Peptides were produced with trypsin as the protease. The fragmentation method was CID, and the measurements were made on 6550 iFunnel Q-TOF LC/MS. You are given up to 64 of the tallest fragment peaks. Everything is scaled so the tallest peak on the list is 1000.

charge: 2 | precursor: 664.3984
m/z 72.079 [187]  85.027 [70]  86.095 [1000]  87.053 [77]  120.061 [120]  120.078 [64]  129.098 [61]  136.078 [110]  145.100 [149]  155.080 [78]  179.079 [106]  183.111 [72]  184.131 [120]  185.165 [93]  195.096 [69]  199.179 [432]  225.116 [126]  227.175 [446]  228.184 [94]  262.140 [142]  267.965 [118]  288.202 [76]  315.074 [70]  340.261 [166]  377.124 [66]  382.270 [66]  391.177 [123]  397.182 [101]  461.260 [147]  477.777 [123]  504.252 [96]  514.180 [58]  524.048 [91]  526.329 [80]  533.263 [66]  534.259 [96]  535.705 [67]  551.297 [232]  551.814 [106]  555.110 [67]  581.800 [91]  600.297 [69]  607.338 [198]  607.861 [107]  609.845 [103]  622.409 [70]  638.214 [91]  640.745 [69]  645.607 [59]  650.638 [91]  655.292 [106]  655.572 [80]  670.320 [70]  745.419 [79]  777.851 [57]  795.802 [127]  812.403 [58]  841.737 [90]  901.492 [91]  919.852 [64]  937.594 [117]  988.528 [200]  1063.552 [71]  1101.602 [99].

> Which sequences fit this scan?
- LLISGVGALIEDK	99%

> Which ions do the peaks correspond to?
262.140 -> y2, 391.177 -> y3, 745.419 -> y7, 901.492 -> y9, 988.528 -> y10, 1101.602 -> y11, 607.861 -> y12²⁺, 227.175 -> b2, 340.261 -> b3, 937.594 -> b10, 199.179 -> a2, 72.079 -> imm(V), 86.095 -> imm(L/I)